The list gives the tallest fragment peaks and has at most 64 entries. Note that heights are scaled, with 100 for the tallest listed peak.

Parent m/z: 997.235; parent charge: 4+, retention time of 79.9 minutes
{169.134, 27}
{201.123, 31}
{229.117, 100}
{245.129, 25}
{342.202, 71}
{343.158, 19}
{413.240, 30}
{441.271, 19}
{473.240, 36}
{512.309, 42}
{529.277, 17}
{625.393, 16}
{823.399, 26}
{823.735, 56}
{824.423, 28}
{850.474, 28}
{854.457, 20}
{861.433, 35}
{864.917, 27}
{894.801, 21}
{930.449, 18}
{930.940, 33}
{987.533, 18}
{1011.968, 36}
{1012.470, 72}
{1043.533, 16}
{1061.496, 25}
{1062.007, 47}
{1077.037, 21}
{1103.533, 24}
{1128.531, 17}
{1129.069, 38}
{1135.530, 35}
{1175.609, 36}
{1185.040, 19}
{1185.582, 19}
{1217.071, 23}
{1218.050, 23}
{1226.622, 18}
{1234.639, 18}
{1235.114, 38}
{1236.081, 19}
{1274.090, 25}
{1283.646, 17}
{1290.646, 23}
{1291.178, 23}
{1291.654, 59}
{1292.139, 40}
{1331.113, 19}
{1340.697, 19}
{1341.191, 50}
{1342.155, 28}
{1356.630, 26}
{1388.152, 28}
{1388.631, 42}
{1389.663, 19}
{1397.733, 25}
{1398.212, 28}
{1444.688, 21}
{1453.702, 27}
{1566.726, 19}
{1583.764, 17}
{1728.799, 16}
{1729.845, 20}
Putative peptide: VEIVAINDPFIDLNYM[+15.9949]VYMFQYDSTHGKFNGTVK selected as M+1 (confidence 40%); alternatively VEIVAINDPFIDLNYM[+15.9949]VYMFQ[+0.9840]YDSTHGKFNGTVK (confidence 35%); alternatively VEIVAINDPFIDLN[+0.9840]YM[+15.9949]VYMFQYDSTHGKFNGTVK (confidence 5%)
Observed mass: 3984.911 Da (M+1 peak)
Fragment ions, taking the likeliest candidate: [(201.12, "a2"), (229.12, "b2"), (342.20, "b3"), (343.16, "int. IND"), (413.24, "int. EIVA"), (441.27, "b4"), (473.24, "int. DPFI"), (512.31, "b5"), (625.39, "b6"), (850.47, "y8"), (854.46, "b8"), (864.92, "y15^2+"), (930.45, "y16^2+"), (987.53, "y9"), (1011.97, "y17^2+"), (1012.47, "y17^2+ isotope"), (1061.50, "y18^2+"), (1062.01, "y18^2+ isotope"), (1175.61, "y11"), (1290.65, "y12"), (1291.65, "y12 isotope"), (1453.70, "y13"), (1728.80, "y29-NH3^2+")]

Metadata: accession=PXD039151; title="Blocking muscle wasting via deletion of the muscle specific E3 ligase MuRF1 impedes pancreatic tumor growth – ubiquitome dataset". Taxon: Mus musculus. Conditions of this sample: material: tibialis anterior muscle (pooled); extract: diGly (K-ε-GG) ubiquitin remnant peptide enrichment. Protein cleavage by trypsin. Spectra from Orbitrap Fusion Lumos, fragmentation method HCD.